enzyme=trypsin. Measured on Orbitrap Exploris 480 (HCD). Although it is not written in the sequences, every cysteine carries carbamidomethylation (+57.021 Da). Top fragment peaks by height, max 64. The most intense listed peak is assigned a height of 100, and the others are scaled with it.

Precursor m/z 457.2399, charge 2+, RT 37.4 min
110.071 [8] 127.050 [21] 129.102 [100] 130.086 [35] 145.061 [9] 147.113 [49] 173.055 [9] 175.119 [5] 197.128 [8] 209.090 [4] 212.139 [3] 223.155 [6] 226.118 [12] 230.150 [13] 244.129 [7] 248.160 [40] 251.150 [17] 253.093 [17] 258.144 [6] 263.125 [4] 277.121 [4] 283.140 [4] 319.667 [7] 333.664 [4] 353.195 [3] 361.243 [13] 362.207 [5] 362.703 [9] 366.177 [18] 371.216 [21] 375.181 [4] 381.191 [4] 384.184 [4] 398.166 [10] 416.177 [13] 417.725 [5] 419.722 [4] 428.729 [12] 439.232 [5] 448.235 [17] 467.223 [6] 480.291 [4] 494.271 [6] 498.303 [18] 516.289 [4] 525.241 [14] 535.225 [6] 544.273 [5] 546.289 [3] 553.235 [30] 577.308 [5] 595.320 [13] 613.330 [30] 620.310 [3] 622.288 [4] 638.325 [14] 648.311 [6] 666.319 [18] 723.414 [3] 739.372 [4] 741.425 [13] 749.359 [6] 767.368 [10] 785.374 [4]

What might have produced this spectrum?
GDKDHLTK
Reliability: 0.99
Lower-ranked matches: -

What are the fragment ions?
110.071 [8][imm(H)] 127.050 [21][n/a] 129.102 [100][y_1-H2O] 130.086 [35][y_1-NH3] 145.061 [9][a_2] 147.113 [49][y_1] 173.055 [9][b_2] 175.119 [5][n/a] 197.128 [8][n/a] 209.090 [4][n/a] 212.139 [3][n/a] 223.155 [6][HL-CO internal] 226.118 [12][n/a] 230.150 [13][y_2-H2O] 244.129 [7][DK internal] 248.160 [40][y_2] 251.150 [17][HL internal] 253.093 [17][DH internal] 258.144 [6][n/a] 263.125 [4][n/a] 277.121 [4][b_5++] 283.140 [4][b_3-H2O] 319.667 [7][n/a] 333.664 [4][b_6++] 353.195 [3][n/a] 361.243 [13][y_3] 362.207 [5][y_6-H2O++] 362.703 [9][y_6-NH3++] 366.177 [18][DHL internal] 371.216 [21][y_6++] 375.181 [4][b_7-H2O++] 381.191 [4][KDH internal] 384.184 [4][b_7++] 398.166 [10][b_4-H2O] 416.177 [13][b_4] 417.725 [5][n/a] 419.722 [4][y_7-H2O++] 428.729 [12][y_7++] 439.232 [5][n/a] 448.235 [17][precursor-H2O++] 467.223 [6][DHLT internal] 480.291 [4][y_4-H2O] 494.271 [6][KDHL internal] 498.303 [18][y_4] 516.289 [4][n/a] 525.241 [14][a_5] 535.225 [6][b_5-H2O] 544.273 [5][n/a] 546.289 [3][n/a] 553.235 [30][b_5] 577.308 [5][n/a] 595.320 [13][y_5-H2O] 613.330 [30][y_5] 620.310 [3][n/a] 622.288 [4][n/a] 638.325 [14][a_6] 648.311 [6][b_6-H2O] 666.319 [18][b_6] 723.414 [3][y_6-H2O] 739.372 [4][a_7] 741.425 [13][y_6] 749.359 [6][b_7-H2O] 767.368 [10][b_7] 785.374 [4][n/a]

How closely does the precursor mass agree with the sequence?
Theory gives m/z 457.2405; the error is then -1.4 ppm.

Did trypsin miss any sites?
The peptide has 1, after K3.

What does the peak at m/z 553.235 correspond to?
m/z 553.235 is b_5: the first 5 residues (GDKDH), charge 1+.

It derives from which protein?
Protein S100-A10 (S100a10, P08207), residues 21 to 28.